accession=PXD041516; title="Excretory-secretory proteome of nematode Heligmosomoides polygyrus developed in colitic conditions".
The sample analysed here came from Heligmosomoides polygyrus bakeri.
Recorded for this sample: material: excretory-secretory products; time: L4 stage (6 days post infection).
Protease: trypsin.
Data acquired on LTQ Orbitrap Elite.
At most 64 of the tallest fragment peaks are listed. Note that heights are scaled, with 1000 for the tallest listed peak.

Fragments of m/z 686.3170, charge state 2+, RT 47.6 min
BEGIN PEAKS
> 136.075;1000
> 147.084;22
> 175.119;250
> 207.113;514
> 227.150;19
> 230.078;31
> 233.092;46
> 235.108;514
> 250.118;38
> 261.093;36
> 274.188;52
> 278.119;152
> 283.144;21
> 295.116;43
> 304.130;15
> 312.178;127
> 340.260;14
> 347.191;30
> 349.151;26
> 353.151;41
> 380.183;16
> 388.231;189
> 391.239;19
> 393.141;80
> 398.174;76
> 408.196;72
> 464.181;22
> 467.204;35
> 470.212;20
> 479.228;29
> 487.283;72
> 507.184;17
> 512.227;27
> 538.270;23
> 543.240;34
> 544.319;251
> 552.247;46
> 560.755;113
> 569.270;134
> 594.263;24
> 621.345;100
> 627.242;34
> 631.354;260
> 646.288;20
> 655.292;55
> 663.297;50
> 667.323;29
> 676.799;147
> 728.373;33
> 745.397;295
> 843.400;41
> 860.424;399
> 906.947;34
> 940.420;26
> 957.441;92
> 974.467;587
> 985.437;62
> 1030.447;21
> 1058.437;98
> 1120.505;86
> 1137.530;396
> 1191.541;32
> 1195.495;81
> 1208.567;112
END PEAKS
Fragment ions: {"175.12": "y1 +R", "274.19": "y2 +V", "388.23": "y3 +N", "544.32": "y5 +GV", "631.35": "y6 +S", "745.40": "y7 +N", "860.42": "y8 +D", "974.47": "y9 +N", "1137.53": "y10 +Y", "569.27": "y10 2+", "1208.57": "y11 +A", "235.11": "b2 +YA", "398.17": "b3 +Y", "627.24": "b5 +ND", "728.37": "y7-NH3", "843.40": "y8-NH3", "957.44": "y9-NH3", "479.23": "y9-NH3 2+", "1120.51": "y10-NH3", "560.76": "y10-NH3 2+", "1191.54": "y11-NH3", "207.11": "a2", "230.08": "internal ND", "349.15": "internal AYN", "393.14": "internal YND", "464.18": "internal AYND", "507.18": "internal YNDN", "136.08": "Imm-Y"}
Best hit: YAYNDNSGVNVR
Reliability: firm, 99%
Next best: none in contention
Intensity explained: 77%; Source protein: SERPIN domain-containing protein (HPBE_LOCUS17529, A0A183G711); Residues: 58-69